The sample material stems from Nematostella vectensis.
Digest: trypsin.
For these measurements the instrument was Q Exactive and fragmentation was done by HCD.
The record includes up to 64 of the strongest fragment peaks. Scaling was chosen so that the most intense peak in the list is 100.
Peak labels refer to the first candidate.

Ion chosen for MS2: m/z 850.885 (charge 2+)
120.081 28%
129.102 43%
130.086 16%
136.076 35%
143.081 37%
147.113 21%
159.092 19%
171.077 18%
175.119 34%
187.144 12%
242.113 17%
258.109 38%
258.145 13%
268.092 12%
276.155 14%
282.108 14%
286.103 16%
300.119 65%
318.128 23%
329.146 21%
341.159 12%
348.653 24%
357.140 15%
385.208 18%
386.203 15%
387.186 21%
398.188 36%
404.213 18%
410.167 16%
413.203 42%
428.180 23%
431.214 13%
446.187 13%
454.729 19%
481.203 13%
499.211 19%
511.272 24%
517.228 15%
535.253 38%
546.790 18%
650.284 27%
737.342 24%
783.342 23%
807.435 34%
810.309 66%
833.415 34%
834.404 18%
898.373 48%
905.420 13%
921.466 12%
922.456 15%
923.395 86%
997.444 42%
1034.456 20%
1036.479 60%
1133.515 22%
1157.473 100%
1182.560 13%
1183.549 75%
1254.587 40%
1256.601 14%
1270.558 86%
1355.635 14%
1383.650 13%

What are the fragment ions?
175.119  y1
783.342  y6
898.373  y7
997.444  y8
1157.473  y9
1270.558  y10
1383.650  y11
318.128  b3
431.214  b4
300.119  b3-H2O
413.203  b4-H2O
329.146  internal VDN
120.081  imm. F

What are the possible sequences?
1. ESTILC[Carbamidomethyl]VDNSEFMR | 99%

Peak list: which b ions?
b3 and b4.

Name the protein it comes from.
26S proteasome non-ATPase regulatory subunit 4 (NEMVEDRAFT_v1g236108, A7SYY2), residues 4 to 17.

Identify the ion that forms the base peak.
Assignment for m/z 1157.473: y9, i.e. the last 9 residues (CVDNSEFMR), charge 1+.

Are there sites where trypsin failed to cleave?
The peptide contains none.